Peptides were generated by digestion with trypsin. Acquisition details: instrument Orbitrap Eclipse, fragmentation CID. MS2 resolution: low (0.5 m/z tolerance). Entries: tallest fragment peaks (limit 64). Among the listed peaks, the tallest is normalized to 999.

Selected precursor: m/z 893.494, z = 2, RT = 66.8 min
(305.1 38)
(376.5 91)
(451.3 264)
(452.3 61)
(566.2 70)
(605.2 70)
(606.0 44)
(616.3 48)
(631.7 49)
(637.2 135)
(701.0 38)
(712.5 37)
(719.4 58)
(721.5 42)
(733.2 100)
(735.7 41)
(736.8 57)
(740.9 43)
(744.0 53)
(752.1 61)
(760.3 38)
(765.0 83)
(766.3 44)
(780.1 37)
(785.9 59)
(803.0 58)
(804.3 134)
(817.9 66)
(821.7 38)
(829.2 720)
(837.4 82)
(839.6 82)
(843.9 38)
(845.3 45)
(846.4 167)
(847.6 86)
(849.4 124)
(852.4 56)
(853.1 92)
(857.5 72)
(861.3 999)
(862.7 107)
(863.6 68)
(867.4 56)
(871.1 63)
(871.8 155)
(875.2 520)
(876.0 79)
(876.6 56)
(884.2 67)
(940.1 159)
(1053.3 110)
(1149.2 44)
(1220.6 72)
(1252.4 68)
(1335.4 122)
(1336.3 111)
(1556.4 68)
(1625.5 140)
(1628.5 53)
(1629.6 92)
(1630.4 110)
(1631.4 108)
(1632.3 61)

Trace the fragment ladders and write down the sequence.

The precursor has m/z 893.494 and charge 2+, which gives a neutral mass of 1784.973 Da.

y-ion ladder, read starting at the C-terminus, from H2O plus a proton (19.018):
y1 451.3: +432.3 = K(+304.21)
y2 566.2: +114.9 = D
y3 637.2: +71.0 = A
y4 766.3: +129.1 = E
y5 853.1: +86.8 = S
y6 940.1: +87.0 = S
y7 1053.3: +113.2 = L/I
y9 1252.4: +199.1 = maybe A + Q; order not shown
Step from the final y ion to the whole peptide (MH+): 533.6 = maybe D + N, or Q + T, after taking off the terminal +304.21; order not shown

b-ion ladder, read starting at the N-terminus, from a single proton (1.007):
b(n) 605.2: +604.2 = maybe H + Y, or N + W, after taking off the terminal +304.21; order not shown
b(n) 733.2: +128.0 = Q
b(n) 846.4: +113.2 = L/I
b(n) 1220.6: +374.2 = a gap that this step does not resolve
b(n) 1335.4: +114.8 = D
Gap between the last b ion and the whole peptide (MH+, less water): 432.6 = K(+304.21)

From b 605.2, y 1252.4 and the neutral mass: 70.6 = A

Reading, N- to C-terminus: (533.6 Da)AQLSSEADK(tmtpro) (unresolved stretches are given as masses). Any L could be I.

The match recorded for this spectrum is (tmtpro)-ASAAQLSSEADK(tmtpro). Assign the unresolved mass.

- (tmtpro)-ASA: calculated 533.313, observed 533.6
The whole peptide comes to 1784.977 Da, against 1784.973 measured.

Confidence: high, 99%
Identified fragments:
| m/z | ion |
|---|---|
| 451.3 | y1 |
| 566.2 | y2 |
| 637.2 | y3 |
| 766.3 | y4 |
| 853.1 | y5 |
| 940.1 | y6 |
| 1053.3 | y7 |
| 1252.4 | y9 |
| 605.2 | b4 |
| 733.2 | b5 |
| 846.4 | b6 |
| 1220.6 | b10 |
| 1335.4 | b11 |
| 829.2 | b6-NH3 |
| 452.3 | y1 iso1 |
| 1336.3 | b11 iso1 |